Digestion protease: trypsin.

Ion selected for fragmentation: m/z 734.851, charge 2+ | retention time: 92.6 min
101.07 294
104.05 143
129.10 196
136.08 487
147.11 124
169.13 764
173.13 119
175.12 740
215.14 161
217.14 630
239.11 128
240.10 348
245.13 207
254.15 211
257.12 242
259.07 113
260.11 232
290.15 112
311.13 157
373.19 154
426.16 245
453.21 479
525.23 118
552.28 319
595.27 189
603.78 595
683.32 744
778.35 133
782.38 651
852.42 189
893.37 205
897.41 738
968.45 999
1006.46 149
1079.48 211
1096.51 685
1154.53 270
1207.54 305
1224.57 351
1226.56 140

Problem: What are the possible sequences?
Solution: LMQQADVMVYDR
Assignment confidence: 0.99

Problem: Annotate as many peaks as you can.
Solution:
| m/z | ion |
|---|---|
| 968.45 | y8 |
| 683.32 | y5 |
| 175.12 | y1 |
| 897.41 | y7 |
| 1096.51 | y9 |
| 782.38 | y6 |
| 217.14 | a2 |
| 603.78 | y10-H2O^2 |
| 136.08 | imm. Y |
| 453.21 | y3 |
| 1224.57 | y10 |
| 552.28 | y4 |
| 1207.54 | y10-NH3 |
| 101.07 | imm. Q |
| 257.12 | QQ internal |
| 260.11 | MQ internal |
| 1079.48 | y9-NH3 |
| 245.13 | b2 |
| 373.19 | b3 |
| 104.05 | imm. M |
| 290.15 | y2 |